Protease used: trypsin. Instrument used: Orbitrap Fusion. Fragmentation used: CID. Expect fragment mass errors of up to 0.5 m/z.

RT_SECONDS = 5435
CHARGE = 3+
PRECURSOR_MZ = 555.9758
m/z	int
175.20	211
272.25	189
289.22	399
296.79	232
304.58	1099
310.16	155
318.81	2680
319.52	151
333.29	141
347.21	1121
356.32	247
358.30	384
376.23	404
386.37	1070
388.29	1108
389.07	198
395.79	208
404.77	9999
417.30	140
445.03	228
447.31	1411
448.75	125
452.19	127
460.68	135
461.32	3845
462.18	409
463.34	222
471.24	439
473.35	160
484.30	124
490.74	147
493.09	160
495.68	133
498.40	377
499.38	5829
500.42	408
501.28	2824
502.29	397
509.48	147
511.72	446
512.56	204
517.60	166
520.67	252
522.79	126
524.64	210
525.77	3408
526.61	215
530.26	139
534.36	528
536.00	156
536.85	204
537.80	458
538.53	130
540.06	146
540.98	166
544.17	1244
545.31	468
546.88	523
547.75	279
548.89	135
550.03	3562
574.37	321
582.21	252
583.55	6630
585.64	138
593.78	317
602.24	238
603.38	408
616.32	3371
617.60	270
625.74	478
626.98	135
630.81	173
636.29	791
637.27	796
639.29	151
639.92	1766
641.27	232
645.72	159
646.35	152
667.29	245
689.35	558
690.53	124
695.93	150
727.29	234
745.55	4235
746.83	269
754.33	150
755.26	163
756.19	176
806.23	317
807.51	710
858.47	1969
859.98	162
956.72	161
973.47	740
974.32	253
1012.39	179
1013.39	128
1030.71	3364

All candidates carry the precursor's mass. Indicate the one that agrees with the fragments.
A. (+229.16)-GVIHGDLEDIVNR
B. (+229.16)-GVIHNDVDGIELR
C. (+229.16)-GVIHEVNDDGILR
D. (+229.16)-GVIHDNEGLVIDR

Choice A, (+229.16)-GVIHGDLEDIVNR.

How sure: secure, 99%
Explained peaks: y1 (175.20), y2 (289.22), b4(2+) (318.81), b5(2+) (347.21), a2 (358.30), b2 (386.37), y3 (388.29), b6(2+) (404.77), b7(2+) (461.32), b3 (499.38), b3+i (500.42), y4 (501.28), y4+i (502.29), b8(2+) (525.77), parent-H2O(3+) (550.03), b9(2+) (583.55), y5 (616.32), b4 (636.29), b10(2+) (639.92), b11(2+) (689.35), y6 (745.55), y7 (858.47), y8 (973.47), y8+i (974.32), y9 (1030.71)